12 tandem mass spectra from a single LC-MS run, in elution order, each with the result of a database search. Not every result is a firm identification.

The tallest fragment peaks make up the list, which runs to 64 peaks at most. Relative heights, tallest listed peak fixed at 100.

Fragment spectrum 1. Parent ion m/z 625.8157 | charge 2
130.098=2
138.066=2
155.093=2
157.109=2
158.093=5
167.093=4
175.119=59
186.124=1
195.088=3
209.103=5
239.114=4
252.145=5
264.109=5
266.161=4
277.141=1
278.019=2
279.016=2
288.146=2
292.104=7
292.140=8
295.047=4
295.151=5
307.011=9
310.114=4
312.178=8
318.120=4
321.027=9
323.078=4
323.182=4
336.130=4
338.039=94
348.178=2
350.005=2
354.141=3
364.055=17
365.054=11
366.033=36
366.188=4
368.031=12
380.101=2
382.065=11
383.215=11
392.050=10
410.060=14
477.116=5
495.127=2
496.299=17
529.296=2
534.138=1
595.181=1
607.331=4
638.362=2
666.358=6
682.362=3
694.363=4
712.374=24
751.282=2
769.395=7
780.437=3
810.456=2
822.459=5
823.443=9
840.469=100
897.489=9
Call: [+57.0215]-DTHKSEIAHR
Estimated probability: 45%
Other candidates: DTH[+57.0215]KSEIAHR, 25%; another sequence or form, 30%
The fragments leave the site open.
What each peak is (top candidate): y1-H2O at 157.109 | y1-NH3 at 158.093 | y1 at 175.119 | AH internal at 209.103 | TH internal at 239.114 | HK internal at 266.161 | y2-NH3 at 295.151 | y2 at 312.178 | y6-NH3²⁺ at 348.178 | y3-NH3 at 366.188 | y3 at 383.215 | y4 at 496.299 | y5-H2O at 607.331 | y6-H2O at 694.363 | y6 at 712.374 | y7-H2O at 822.459 | y7-NH3 at 823.443 | y7 at 840.469

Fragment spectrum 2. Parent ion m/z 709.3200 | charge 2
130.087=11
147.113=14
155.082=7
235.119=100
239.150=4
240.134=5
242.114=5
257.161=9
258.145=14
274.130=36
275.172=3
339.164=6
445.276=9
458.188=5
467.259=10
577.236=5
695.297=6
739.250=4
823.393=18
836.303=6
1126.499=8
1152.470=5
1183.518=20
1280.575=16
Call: HPGSSEPGSDGLQK with a sodium ion in place of a proton (+21.982 Da); the site is not settled
Estimated probability: 90%
Other candidates: n/a
What each peak is: y1-NH3 at 130.087 | y1 at 147.113 | PG internal at 155.082 | b2 at 235.119 | PGS internal at 242.114 | y2-H2O at 257.161 | y2-NH3 at 258.145 | b3-H2O at 274.130 | y2 at 275.172 | y4 at 445.276 | PGSSE internal at 458.188 | b6-H2O at 577.236 | y8 at 823.393 | y11 at 1126.499 | y12 at 1183.518 | y13 at 1280.575

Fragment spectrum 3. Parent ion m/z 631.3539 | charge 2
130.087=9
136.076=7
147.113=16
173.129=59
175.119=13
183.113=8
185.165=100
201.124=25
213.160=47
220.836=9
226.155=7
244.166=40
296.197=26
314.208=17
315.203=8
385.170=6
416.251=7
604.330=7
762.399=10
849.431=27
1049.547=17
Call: LVTVSSASTTAPK
Estimated probability: 99%
Other candidates: n/a
Explained intensity: 92%
What each peak is: y1-NH3 at 130.087 | y1 at 147.113 | VT-CO internal at 173.129 | VT-H2O internal at 183.113 | a2 at 185.165 | VT internal at 201.124 | b2 at 213.160 | y2-H2O at 226.155 | y2 at 244.166 | b3-H2O at 296.197 | b3 at 314.208 | y3 at 315.203 | y4 at 416.251 | y6 at 604.330 | y8 at 762.399 | y9 at 849.431 | y11 at 1049.547

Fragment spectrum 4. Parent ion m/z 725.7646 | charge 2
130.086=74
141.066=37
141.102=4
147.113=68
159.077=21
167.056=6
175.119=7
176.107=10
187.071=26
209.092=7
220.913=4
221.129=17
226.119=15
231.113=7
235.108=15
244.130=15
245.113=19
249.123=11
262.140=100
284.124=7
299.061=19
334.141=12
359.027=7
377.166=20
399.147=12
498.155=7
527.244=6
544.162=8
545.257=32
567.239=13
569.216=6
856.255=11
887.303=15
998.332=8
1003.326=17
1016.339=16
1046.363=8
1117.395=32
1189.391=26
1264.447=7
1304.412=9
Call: ADFTEC[+57.0215]C[+57.0215]PADDK with a sodium ion in place of a proton (+21.982 Da) (unlocalised)
Estimated probability: 90%
Other candidates: n/a
What each peak is: y1-NH3 at 130.086 | y1 at 147.113 | a2 at 159.077 | b2 at 187.071 | FT-CO internal at 221.129 | FT-H2O internal at 231.113 | y2-H2O at 244.130 | y2-NH3 at 245.113 | FT internal at 249.123 | y2 at 262.140 | b3 at 334.141 | y3 at 399.147 | y5 at 567.239 | y7 at 887.303 | y8-H2O at 998.332 | y8 at 1016.339 | y9 at 1117.395 | b10 at 1189.391 | y10 at 1264.447 | b11 at 1304.412

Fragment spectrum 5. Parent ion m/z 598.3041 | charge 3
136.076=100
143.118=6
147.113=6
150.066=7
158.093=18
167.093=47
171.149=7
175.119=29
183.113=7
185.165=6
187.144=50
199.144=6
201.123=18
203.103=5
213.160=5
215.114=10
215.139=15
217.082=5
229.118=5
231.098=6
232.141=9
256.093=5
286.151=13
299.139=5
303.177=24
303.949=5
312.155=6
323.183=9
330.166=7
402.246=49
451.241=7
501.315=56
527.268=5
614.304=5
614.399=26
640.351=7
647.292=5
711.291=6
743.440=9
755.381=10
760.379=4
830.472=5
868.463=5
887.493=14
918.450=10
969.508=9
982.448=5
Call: [+57.0215]-HKQYYEGSEIVVAGR
Estimated probability: 65%
Other candidates: H[+57.0215]KQYYEGSEIVVAGR, 10%; another sequence or form, 25%
The fragments leave the site open.
What each peak is (top candidate): imm. Y at 136.076 | y1-NH3 at 158.093 | a1 at 167.093 | VV-CO internal at 171.149 | y1 at 175.119 | IV-CO internal at 185.165 | VV internal at 199.144 | IV internal at 213.160 | y2-NH3 at 215.114 | SE internal at 217.082 | y2 at 232.141 | y3-NH3 at 286.151 | b4-NH3²⁺ at 299.139 | y3 at 303.177 | SEI-H2O internal at 312.155 | b2 at 323.183 | SEI internal at 330.166 | y4 at 402.246 | b3 at 451.241 | y5 at 501.315 | b4 at 614.304 | y6 at 614.399 | y7 at 743.440 | y8 at 830.472 | y9 at 887.493

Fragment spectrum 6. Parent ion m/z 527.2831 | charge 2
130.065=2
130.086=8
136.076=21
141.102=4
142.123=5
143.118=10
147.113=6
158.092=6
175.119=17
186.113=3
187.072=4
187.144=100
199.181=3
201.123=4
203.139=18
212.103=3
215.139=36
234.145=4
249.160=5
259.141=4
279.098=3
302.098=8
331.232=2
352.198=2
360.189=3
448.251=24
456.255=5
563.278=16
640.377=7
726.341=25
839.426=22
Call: TLIYATN[+0.9840]TR
Estimated probability: 85%
Other candidates: TLLEFTSSR, 10%
Different peptides fit this precursor.
Explained intensity: 65%
What each peak is (top candidate): imm. Y at 136.076 | y1-NH3 at 158.092 | y1 at 175.119 | a2 at 187.144 | b2 at 215.139 | y2-NH3 at 259.141 | y5 at 563.278 | y6 at 726.341 | y7 at 839.426

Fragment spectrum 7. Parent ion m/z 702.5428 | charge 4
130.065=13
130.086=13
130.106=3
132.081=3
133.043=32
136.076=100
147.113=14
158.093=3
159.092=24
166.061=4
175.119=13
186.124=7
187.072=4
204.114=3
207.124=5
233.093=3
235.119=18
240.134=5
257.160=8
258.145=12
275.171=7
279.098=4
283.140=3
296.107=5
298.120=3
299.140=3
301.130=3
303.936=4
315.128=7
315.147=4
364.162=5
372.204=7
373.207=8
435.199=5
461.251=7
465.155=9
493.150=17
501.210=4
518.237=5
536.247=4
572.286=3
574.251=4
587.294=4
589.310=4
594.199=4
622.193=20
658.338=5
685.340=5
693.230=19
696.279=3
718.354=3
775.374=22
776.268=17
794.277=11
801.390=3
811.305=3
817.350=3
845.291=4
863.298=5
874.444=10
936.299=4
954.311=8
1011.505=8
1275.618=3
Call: C[+39.9949]DPHEATC[+57.0215]YDDGKTYHVGEQWQK
Estimated probability: 70%
Other candidates: another sequence or form, 30%
What each peak is: y1-NH3 at 130.086 | imm. C(cam) at 133.043 | imm. Y at 136.076 | y1 at 147.113 | imm. W at 159.092 | GK internal at 186.124 | GE internal at 187.072 | PH-CO internal at 207.124 | PH internal at 235.119 | y2-H2O at 257.160 | y2-NH3 at 258.145 | y2 at 275.171 | YD internal at 279.098 | YH internal at 301.130 | GEQ internal at 315.128 | QW internal at 315.147 | PHE internal at 364.162 | PHEA internal at 435.199 | y3 at 461.251 | a4 at 465.155 | b4 at 493.150 | GEQW internal at 501.210 | PHEAT internal at 536.247 | y4-NH3 at 572.286 | y4 at 589.310 | a5 at 594.199 | b5 at 622.193 | b6 at 693.230 | PHEATC[+57.0215] internal at 696.279 | y5 at 718.354 | y6 at 775.374 | b7-H2O at 776.268 | b7 at 794.277 | y7 at 874.444 | b8-H2O at 936.299 | b8 at 954.311 | y8 at 1011.505 | y10 at 1275.618

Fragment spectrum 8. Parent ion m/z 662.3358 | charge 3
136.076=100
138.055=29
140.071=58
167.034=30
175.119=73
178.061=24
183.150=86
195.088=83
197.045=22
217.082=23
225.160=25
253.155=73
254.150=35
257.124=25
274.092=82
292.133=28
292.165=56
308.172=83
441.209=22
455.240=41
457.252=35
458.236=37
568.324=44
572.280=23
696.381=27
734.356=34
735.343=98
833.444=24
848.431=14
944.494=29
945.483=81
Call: GHLFLQTDQPIYNPGQ[+0.9840]R
Estimated probability: 85%
Other candidates: GHLFLQTDQPIYN[+0.9840]PGQR, 10%
The fragments leave the site open.
Explained intensity: 52%
What each peak is (top candidate): imm. Y at 136.076 | y1 at 175.119 | b2 at 195.088 | TD internal at 217.082 | b3 at 308.172 | y4-NH3 at 441.209 | b4 at 455.240 | y4 at 458.236 | b5 at 568.324 | y5 at 572.280 | b6 at 696.381 | y6 at 735.343 | y7 at 848.431 | y8 at 945.483

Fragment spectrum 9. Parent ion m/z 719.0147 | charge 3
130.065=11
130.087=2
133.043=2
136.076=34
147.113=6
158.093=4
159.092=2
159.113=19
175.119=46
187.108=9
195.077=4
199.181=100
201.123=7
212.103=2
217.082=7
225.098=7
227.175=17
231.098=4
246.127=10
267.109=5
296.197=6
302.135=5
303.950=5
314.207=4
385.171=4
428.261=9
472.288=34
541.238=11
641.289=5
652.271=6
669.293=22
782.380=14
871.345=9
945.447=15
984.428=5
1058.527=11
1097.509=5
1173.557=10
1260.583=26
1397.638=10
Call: LISVDTEHSDIYLQN[-17.0265]GPDR
Estimated probability: 65%
Other candidates: another sequence or form, 35%
What each peak is: imm. Y at 136.076 | y1-NH3 at 158.093 | SV-CO internal at 159.113 | y1 at 175.119 | SV internal at 187.108 | a2 at 199.181 | IS internal at 201.123 | DT internal at 217.082 | HS internal at 225.098 | b2 at 227.175 | TE internal at 231.098 | EH internal at 267.109 | b3-H2O at 296.197 | SVD internal at 302.135 | b3 at 314.207 | y5 at 541.238 | y6-NH3 at 652.271 | y6 at 669.293 | y7 at 782.380 | y8 at 945.447 | y9 at 1058.527 | b10 at 1097.509 | y10 at 1173.557 | y11 at 1260.583 | y12 at 1397.638

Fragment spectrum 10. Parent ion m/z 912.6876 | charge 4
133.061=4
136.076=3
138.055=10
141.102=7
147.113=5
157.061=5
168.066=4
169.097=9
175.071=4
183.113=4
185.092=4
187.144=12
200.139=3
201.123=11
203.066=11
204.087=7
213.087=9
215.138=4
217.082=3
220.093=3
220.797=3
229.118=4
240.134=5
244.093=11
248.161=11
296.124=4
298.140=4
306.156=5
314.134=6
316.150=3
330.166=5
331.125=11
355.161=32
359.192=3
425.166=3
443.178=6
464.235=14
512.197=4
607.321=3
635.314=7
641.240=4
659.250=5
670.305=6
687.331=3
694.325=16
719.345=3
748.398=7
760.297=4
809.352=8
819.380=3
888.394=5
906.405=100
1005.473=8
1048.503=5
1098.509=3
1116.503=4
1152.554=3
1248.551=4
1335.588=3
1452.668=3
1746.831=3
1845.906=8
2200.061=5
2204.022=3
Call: TLDPAHLGQN[+0.9840]GVQREEVPAADLSDQVPDTESETK
Estimated probability: 90%
Other candidates: TLDPAHLGQ[+0.9840]NGVQREEVPAADLSDQVPDTESETK, 5%
The fragments leave the site open.
Explained intensity: 83%
What each peak is (top candidate): PA-CO internal at 141.102 | y1 at 147.113 | PA internal at 169.097 | SD-CO internal at 175.071 | LS-H2O internal at 183.113 | DP-CO internal at 185.092 | a2 at 187.144 | LS internal at 201.123 | SD internal at 203.066 | DP internal at 213.087 | b2 at 215.138 | DT internal at 217.082 | LD internal at 229.118 | PAA internal at 240.134 | QN[+0.9840] internal at 244.093 | y2 at 248.161 | PDT-H2O internal at 296.124 | DLS-H2O internal at 298.140 | PAH internal at 306.156 | PDT internal at 314.134 | DLS internal at 316.150 | b3 at 330.166 | SDQ internal at 331.125 | PAAD internal at 355.161 | y3-H2O at 359.192 | PDTE internal at 443.178 | y4 at 464.235 | a6 at 607.321 | b6 at 635.314 | PDTESE internal at 659.250 | y6 at 694.325 | b7 at 748.398 | y7 at 809.352 | y8-H2O at 888.394 | y8 at 906.405 | y9 at 1005.473 | b10 at 1048.503 | y10-NH3 at 1116.503 | y11 at 1248.551 | y12 at 1335.588 | b16 at 1746.831 | b17 at 1845.906 | b21 at 2200.061

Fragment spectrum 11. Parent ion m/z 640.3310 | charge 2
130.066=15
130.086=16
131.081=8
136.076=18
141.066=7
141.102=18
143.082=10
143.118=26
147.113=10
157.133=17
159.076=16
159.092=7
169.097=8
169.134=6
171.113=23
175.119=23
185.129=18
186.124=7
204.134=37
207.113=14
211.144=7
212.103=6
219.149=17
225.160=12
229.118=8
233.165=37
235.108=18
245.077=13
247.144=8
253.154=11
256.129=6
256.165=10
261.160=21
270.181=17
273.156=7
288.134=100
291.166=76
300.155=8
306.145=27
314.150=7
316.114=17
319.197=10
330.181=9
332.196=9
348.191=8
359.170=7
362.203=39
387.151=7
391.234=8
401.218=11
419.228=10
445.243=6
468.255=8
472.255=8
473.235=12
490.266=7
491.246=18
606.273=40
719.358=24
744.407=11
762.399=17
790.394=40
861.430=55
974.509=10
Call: not identified

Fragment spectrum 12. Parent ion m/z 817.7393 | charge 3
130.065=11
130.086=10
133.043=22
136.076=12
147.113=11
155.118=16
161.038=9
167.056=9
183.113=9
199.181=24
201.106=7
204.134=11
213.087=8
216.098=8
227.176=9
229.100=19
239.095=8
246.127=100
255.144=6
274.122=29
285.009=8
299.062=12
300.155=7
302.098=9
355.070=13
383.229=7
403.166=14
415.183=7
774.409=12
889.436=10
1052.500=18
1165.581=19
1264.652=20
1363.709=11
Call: C[+57.0215]LETAVDGELVVLYDVNREEK
Estimated probability: 90%
Other candidates: n/a
Explained intensity: 62%
What each peak is: y1-NH3 at 130.086 | a1 at 133.043 | imm. Y at 136.076 | y1 at 147.113 | a2 at 246.127 | b2 at 274.122 | GEL internal at 300.155 | DGE internal at 302.098 | b3 at 403.166 | DGEL internal at 415.183 | y6 at 774.409 | y7 at 889.436 | y8 at 1052.500 | y9 at 1165.581 | y10 at 1264.652 | y11 at 1363.709

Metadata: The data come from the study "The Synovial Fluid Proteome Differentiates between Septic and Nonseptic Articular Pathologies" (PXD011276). The sample material stems from Equus caballus. Sample conditions: material: synovial fluid; health: osteochondrosis; extract: ProteoMiner low-abundance protein enrichment, on-bead tryptic digest. Proteolytic enzyme: trypsin. Which instrument? Q Exactive.